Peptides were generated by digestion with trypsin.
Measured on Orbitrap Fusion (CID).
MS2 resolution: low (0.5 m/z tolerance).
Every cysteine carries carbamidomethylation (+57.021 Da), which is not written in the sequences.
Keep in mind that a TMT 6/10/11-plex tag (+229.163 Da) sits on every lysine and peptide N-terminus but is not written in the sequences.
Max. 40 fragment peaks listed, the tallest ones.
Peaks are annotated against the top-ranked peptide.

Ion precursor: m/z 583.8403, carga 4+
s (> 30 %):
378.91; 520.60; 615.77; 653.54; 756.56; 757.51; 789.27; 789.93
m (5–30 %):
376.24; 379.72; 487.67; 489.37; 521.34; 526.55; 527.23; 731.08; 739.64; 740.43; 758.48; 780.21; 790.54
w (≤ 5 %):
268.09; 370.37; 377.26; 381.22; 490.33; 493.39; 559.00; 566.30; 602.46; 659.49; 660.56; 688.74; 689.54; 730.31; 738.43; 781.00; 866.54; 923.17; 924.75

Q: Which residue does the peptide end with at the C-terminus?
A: Residue: lysine (K).

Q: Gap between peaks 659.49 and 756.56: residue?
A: They sit 97.07 apart, and that matches proline (P) (residue mass 97.05).

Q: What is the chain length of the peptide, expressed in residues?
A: It has 18 residues.

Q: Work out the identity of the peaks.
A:
y1 376.24
y2 489.37
y3 602.46
y4 659.49
y5 756.56
y5(2+) 378.91
b10(2+) 653.54
b12(2+) 739.64
b13(2+) 789.27
y1 iso1 377.26
y2 iso1 490.33

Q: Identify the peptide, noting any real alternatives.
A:
#1 ARPGEITGYMATVPGLLK: 0.99

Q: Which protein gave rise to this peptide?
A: Myeloid-associated differentiation marker (MYADM, Q96S97), residues 160 to 177.